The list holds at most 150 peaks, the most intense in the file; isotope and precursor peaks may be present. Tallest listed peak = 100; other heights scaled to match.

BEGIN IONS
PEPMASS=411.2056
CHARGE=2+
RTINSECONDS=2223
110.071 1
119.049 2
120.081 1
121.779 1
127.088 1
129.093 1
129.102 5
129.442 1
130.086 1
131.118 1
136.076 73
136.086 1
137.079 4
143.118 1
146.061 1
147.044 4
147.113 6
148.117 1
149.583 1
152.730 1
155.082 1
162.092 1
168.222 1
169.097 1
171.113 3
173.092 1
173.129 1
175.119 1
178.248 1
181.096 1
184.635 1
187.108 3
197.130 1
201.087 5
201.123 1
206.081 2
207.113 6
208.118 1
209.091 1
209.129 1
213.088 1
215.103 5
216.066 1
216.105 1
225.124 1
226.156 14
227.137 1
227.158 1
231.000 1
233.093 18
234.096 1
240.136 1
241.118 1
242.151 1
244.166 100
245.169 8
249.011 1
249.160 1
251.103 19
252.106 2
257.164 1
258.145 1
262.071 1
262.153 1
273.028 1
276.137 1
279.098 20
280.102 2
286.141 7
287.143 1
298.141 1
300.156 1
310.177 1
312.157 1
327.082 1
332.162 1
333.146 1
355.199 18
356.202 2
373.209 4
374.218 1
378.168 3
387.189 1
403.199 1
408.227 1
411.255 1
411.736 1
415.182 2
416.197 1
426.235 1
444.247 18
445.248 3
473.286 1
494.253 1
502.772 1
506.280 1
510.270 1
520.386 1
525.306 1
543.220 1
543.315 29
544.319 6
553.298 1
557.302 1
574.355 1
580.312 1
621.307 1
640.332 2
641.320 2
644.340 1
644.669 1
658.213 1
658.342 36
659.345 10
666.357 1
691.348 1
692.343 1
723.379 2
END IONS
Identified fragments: y1-H2O = 129.10; y1-NH3 = 130.09; Y immonium = 136.08; Y immonium isotope = 137.08; internal-VA-CO = 143.12; y1 = 147.11; y1 isotope = 148.12; internal-VA = 171.11; internal-AE-CO = 173.09; internal-DV-CO = 187.11; internal-AE = 201.09; internal-DV = 215.10; internal-DV isotope = 216.11; y2-H2O = 226.16; y2-NH3 = 227.14; y2-H2O isotope = 227.16; y2 = 244.17; y2 isotope = 245.17; a2 = 251.10; a2 isotope = 252.11; b2 = 279.10; b2 isotope = 280.10; internal-DVA = 286.14; internal-DVA isotope = 287.14; internal-AEP = 298.14; internal-VAE = 300.16; y3-H2O = 355.20; y3-H2O isotope = 356.20; y3 = 373.21; b3 = 378.17; internal-DVAE = 415.18; y4-H2O = 426.24; y4 = 444.25; y4 isotope = 445.25; y5-H2O = 525.31; y5 = 543.32; y5 isotope = 544.32; y6-H2O = 640.33; y6-NH3 = 641.32; y6 = 658.34; y6 isotope = 659.35
Peptide: YDVAEPK (secure, 99%)
Chemical formula: C37H56N8O13 | Mass error: -0.0 ppm | Explained intensity: 84% | Backbone bonds with an ion: 6 of 6 | Measured neutral mass: 820.397 Da | Order not fixed by the main ion series: none

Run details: Biological source: Caenorhabditis elegans. The sample: material: whole body; genotype: wild type; treatment: Escherichia coli OP50 (control); time: 12 h post L4 (young adult); medium: peptone-free medium plates. The protein sample was treated with trypsin for digestion. MS instrument: Orbitrap Fusion Lumos | fragmentation: HCD.